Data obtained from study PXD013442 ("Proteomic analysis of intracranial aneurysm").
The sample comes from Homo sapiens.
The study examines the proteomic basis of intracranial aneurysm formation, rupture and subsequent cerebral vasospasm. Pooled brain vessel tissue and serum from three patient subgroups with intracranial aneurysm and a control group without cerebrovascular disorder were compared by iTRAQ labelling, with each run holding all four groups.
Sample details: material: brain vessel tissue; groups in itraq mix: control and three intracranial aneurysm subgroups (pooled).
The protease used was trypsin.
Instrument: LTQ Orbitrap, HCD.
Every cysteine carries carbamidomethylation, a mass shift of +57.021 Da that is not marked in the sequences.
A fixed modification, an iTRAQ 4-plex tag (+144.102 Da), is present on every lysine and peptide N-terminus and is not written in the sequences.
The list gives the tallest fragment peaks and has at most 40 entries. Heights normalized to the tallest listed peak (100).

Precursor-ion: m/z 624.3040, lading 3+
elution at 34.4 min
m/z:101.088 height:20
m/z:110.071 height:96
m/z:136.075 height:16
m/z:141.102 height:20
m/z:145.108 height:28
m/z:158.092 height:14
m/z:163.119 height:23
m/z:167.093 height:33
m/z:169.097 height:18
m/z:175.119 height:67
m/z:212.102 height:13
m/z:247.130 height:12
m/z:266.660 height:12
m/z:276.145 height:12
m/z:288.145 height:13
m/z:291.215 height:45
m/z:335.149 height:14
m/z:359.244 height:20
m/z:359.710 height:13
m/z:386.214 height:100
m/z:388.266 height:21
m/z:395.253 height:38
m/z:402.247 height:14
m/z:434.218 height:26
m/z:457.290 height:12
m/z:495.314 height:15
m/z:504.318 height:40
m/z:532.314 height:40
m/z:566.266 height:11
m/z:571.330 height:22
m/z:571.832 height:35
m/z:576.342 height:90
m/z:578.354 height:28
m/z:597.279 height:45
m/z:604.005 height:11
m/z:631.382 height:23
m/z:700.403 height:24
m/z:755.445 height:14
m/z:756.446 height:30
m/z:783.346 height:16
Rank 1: LHHVSPADSGEYVCR
Conf.: 99%
Calculated monoisotopic mass: 1869.8914 Da; Mass error: -0.6 ppm; Share of listed intensity explained: 48%; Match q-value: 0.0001; Source protein: Basement membrane-specific heparan sulfate proteoglycan core protein (HSPG2, P98160); Protein positions: 2780-2794; Taxon: Homo sapiens; Order not fixed by the main ion series: L1-H2, P6-S9, G10-E11
Peak annotations:
ion	m/z
y1	175.119
y2	335.149
y3	434.218
y4	597.279
y6	783.346
b2	395.253
b3	532.314
b3^2+	266.660
b4	631.382
b5^2+	359.710
y1-17	158.092
b5-18	700.403
a3	504.318
int. PA-28	141.102
int. PA	169.097
immonium H	110.071
immonium Y	136.075
cleaved tag	145.108